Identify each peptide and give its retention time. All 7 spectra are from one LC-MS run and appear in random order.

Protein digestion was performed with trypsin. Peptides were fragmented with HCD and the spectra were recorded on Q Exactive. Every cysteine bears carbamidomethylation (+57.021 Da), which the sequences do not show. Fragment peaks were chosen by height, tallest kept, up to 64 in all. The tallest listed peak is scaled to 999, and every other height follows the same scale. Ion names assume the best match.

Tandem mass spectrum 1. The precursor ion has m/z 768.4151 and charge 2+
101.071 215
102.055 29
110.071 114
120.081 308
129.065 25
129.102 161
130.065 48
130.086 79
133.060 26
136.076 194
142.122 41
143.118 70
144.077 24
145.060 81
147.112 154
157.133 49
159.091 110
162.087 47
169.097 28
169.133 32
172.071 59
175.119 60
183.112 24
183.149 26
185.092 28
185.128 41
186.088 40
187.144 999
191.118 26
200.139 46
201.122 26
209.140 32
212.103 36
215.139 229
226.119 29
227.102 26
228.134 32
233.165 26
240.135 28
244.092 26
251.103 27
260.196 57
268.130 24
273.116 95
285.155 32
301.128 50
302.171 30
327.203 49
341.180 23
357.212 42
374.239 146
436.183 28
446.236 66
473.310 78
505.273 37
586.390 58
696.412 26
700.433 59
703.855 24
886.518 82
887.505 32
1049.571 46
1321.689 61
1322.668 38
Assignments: 187.144 is a(2), 215.139 is b(2), 101.071 is Q immonium, 136.076 is Y immonium, 129.102 is y(1)-H2O, 147.112 is y(1), 374.239 is y(3), 159.091 is W immonium, 273.116 is internal SGQ, 886.518 is y(7), 145.060 is internal SG, 130.086 is y(1)-NH3, 473.310 is y(4), 1321.689 is y(11), 700.433 is y(6), 586.390 is y(5), 260.196 is y(2), 301.128 is internal WN, 327.203 is internal NLV, 200.139 is internal NL-CO, 1049.571 is y(8), 357.212 is y(3)-NH3, 186.088 is internal GQ, 228.134 is internal NL, 302.171 is b(3), 436.183 is internal SGQY, 201.122 is internal IS, 183.112 is internal IS-H2O, 341.180 is b(4)-H2O
Candidate peptides:
#1 TISGQYWNLVNLK (confident)
tR = 116.1 min

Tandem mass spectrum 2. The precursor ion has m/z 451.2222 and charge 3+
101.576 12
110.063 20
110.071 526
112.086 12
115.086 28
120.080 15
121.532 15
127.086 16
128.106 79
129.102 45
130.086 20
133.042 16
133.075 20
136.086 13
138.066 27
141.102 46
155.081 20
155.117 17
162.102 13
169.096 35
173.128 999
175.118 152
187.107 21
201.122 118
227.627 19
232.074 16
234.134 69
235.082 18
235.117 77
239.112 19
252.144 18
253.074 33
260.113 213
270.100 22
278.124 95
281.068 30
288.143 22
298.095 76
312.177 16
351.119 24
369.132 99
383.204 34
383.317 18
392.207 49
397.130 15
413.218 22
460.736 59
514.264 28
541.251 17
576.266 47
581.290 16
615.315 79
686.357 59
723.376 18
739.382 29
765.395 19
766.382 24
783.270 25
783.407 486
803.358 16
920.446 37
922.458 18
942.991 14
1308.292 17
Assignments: 173.128 is a(2), 110.071 is H immonium, 783.407 is y(7), 175.118 is y(1), 201.122 is b(2), 369.132 is internal ACH, 615.315 is y(5), 235.117 is internal HP, 298.095 is internal CH, 686.357 is y(6), 460.736 is y(8)++, 392.207 is y(7)++, 576.266 is y(10)++, 141.102 is internal PA-CO, 169.096 is internal PA, 383.204 is y(7)-H2O++, 514.264 is y(4), 766.382 is y(7)-NH3, 413.218 is y(3), 270.100 is internal CH-CO, 239.112 is internal TH, 765.395 is y(7)-H2O, 312.177 is y(2), 232.074 is internal AC, 133.042 is C(cam) immonium, 112.086 is R-NH3 immonium
Candidate peptides:
#1 SLACHPATTTHR (confident)
tR = 8.6 min

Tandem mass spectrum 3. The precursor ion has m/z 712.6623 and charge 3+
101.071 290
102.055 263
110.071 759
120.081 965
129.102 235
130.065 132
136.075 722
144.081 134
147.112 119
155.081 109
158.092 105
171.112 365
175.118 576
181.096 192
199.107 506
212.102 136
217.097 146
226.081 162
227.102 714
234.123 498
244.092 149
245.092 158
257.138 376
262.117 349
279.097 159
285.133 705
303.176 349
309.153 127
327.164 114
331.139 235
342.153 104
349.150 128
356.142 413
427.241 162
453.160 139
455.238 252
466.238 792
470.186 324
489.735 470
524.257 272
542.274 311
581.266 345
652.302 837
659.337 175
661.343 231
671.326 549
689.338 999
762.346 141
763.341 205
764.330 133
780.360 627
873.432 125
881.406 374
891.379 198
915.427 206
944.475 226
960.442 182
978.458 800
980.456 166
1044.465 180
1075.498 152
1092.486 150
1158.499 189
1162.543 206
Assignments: 689.338 is b(6), 120.081 is F immonium, 652.302 is y(5), 978.458 is y(8), 466.238 is y(3), 110.071 is H immonium, 136.075 is Y immonium, 227.102 is internal PE, 285.133 is b(2), 780.360 is y(6), 175.118 is y(1), 671.326 is b(6)-H2O, 199.107 is internal PT, 489.735 is y(8)++, 356.142 is internal PEE, 257.138 is a(2), 881.406 is y(7), 171.112 is internal GL, 303.176 is y(2), 581.266 is y(4), 470.186 is internal PEEN, 542.274 is b(5), 101.071 is Q immonium, 524.257 is b(5)-H2O, 102.055 is E immonium, 455.238 is b(4), 661.343 is a(6), 915.427 is b(8), 181.096 is internal PT-H2O, 960.442 is y(8)-H2O, 1044.465 is b(9), 226.081 is internal EN-H2O, 427.241 is a(4), 279.097 is internal DY, 244.092 is internal EN, 762.346 is y(6)-H2O, 212.102 is internal NP, 309.153 is internal PTQ-H2O, 327.164 is internal PTQ, 158.092 is y(1)-NH3, 342.153 is b(3)
Candidate peptides:
#1 HFGLSFPEENPTQADYQR (confident)
tR = 92.3 min

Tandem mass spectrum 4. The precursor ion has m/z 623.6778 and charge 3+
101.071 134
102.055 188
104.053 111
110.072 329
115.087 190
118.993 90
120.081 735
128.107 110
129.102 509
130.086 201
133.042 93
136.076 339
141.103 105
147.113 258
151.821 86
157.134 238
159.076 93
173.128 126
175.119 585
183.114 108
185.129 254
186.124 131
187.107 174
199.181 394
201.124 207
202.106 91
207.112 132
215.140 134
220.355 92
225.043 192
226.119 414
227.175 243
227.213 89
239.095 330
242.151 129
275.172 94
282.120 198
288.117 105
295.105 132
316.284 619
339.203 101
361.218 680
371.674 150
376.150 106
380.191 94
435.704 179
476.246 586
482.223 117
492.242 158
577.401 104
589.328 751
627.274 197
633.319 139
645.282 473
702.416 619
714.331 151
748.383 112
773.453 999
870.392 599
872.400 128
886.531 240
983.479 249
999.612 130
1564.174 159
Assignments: 773.453 is y(7), 589.328 is y(5), 361.218 is y(3), 702.416 is y(6), 870.392 is b(8), 476.246 is y(4), 175.119 is y(1), 645.282 is b(6), 226.119 is internal PQ, 199.181 is internal LL-CO, 136.076 is Y immonium, 185.129 is internal LA, 983.479 is b(9), 227.175 is internal LL, 886.531 is y(8), 157.134 is internal LA-CO, 627.274 is b(6)-H2O, 187.107 is internal SV, 101.071 is Q immonium, 999.612 is y(9), 242.151 is a(3), 482.223 is b(5), 376.150 is internal PDY, 339.203 is internal PQL
Candidate peptides:
#1 TPAPDYPQLLALLDSVR (confident)
tR = 167.5 min

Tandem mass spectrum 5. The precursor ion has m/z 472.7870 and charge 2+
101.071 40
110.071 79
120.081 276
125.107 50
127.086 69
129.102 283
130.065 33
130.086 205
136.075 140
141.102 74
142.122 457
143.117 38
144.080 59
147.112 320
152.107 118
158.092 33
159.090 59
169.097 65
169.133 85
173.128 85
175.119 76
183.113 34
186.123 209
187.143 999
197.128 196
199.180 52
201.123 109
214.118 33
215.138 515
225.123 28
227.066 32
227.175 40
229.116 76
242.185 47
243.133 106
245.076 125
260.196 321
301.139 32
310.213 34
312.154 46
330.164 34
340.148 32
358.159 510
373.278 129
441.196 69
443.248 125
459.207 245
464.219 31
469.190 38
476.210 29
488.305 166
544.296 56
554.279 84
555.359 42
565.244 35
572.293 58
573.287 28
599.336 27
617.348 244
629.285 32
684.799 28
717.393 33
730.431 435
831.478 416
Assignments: 187.143 is a(2), 215.138 is b(2), 358.159 is internal IED, 730.431 is y(6), 831.478 is y(7), 260.196 is y(2), 147.112 is y(1), 129.102 is y(1)-H2O, 459.207 is internal TIED, 617.348 is y(5), 130.086 is y(1)-NH3, 197.128 is b(2)-H2O, 488.305 is y(4), 373.278 is y(3), 245.076 is internal ED, 201.123 is internal DI-CO, 243.133 is internal IE, 554.279 is b(5)-H2O, 229.116 is internal DI, 572.293 is b(5), 544.296 is a(5), 199.180 is internal IL-CO, 242.185 is y(2)-H2O, 227.175 is internal IL, 310.213 is b(3)-H2O, 340.148 is internal IED-H2O, 227.066 is internal ED-H2O, 225.123 is internal IE-H2O, 599.336 is y(5)-H2O
Candidate peptides:
#1 ITIEDILK (confident)
tR = 117.2 min

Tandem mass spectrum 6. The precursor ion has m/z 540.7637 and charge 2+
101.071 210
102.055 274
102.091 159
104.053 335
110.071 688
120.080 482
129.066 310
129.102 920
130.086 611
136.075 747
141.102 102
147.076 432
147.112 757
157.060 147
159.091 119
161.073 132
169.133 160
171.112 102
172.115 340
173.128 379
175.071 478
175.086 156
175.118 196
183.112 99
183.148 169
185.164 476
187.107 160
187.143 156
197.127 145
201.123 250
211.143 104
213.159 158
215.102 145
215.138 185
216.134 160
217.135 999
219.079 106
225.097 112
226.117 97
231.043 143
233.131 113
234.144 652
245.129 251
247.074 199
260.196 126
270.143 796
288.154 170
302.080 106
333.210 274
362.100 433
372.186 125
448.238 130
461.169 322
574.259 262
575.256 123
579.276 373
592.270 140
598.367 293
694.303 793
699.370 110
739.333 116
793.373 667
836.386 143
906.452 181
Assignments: 129.102 is y(1)-H2O, 270.143 is b(3)-H2O, 694.303 is y(6), 147.112 is y(1), 793.373 is y(7), 234.144 is y(2), 130.086 is y(1)-NH3, 175.071 is b(2), 362.100 is internal DMD, 147.076 is a(2), 579.276 is y(5), 104.053 is M immonium, 461.169 is internal VDMD, 333.210 is y(3), 906.452 is y(8), 288.154 is b(3), 216.134 is y(2)-H2O, 157.060 is b(2)-H2O, 448.238 is y(4)
Candidate peptides:
#1 SSLVDMDVSK (confident)
tR = 58.3 min

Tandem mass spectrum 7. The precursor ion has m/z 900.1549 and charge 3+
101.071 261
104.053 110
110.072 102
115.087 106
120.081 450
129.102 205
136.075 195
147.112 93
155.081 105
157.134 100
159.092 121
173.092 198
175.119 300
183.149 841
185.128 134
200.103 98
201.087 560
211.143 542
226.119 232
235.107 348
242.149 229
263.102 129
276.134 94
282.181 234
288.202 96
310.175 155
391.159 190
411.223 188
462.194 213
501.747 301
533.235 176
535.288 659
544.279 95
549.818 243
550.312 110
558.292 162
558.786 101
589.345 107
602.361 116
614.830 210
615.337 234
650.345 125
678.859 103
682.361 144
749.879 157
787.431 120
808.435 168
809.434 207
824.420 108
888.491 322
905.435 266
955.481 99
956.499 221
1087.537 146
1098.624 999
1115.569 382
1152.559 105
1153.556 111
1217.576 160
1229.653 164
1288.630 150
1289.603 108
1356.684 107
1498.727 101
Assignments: 1098.624 is y(10), 120.081 is F immonium, 1115.569 is b(10), 888.491 is y(8), 501.747 is b(9)++, 175.119 is y(1), 905.435 is b(8), 101.071 is Q immonium, 549.818 is y(10)++, 615.337 is y(11)++, 242.149 is internal IAG, 614.830 is b(11)++, 1229.653 is y(11), 558.292 is b(10)++, 650.345 is b(12)++, 602.361 is y(5), 104.053 is M immonium, 678.859 is b(13)++, 288.202 is y(2)
Candidate peptides:
#1 KGVTQDEFPIIAGIMPITNASNLIR (confident)
tR = 155.2 min